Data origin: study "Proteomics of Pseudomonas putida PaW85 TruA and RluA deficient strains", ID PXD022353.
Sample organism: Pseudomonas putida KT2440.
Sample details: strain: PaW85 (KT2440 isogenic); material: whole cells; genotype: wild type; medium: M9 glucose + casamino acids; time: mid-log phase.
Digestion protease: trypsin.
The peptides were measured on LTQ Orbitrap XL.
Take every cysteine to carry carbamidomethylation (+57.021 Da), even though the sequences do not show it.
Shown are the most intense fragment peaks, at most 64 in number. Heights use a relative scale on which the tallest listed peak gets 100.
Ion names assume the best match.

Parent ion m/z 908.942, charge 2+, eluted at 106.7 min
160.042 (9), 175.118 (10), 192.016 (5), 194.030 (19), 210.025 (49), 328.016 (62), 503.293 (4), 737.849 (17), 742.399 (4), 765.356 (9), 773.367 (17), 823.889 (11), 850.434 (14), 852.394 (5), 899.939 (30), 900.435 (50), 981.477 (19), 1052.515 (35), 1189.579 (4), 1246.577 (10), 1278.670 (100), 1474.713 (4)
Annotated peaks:
175.118: y1
503.293: y5
737.849: y15^2
765.356: b9
773.367: y16^2
823.889: y17^2
850.434: y8
852.394: y18^2
899.939: precursor-18^2
900.435: precursor-17^2
981.477: y9
1052.515: y10
1189.579: y11
1246.577: y12
1474.713: y15
Peptide: IGTAGGNGHAMEFAGSAIR
Conf.: almost certain, 99%
Monoisotopic mass: 1815.8686 Da
Intensity explained: 49%
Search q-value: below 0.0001
Neutral mass: 1815.869 Da
Residues the ladder does not order: G5-N7, E12-A14, G15-I18